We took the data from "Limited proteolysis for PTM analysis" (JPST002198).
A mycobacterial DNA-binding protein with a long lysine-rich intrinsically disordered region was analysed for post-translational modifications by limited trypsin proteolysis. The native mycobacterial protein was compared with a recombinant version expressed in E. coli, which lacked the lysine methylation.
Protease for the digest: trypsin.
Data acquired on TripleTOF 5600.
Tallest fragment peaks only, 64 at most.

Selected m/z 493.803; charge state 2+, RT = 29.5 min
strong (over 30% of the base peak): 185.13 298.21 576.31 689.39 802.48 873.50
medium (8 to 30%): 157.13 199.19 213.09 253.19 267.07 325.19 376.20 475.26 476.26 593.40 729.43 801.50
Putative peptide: IAILTVSNR
Match confidence: near certain
Modifications: none; Formula: C43H79N13O13; Explained intensity: 64%; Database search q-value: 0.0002; Source protein: Molybdenum cofactor biosynthesis protein B (moaB, P0AF00); Position in protein: 13-21; Organism: Escherichia coli; Stretches of unproven order: I1-A2, V6-R9
What each peak is: 185.13 (b2) | 298.21 (b3) | 475.26 (y4) | 576.31 (y5) | 593.40 (b6-H2O) | 689.39 (y6) | 802.48 (y7)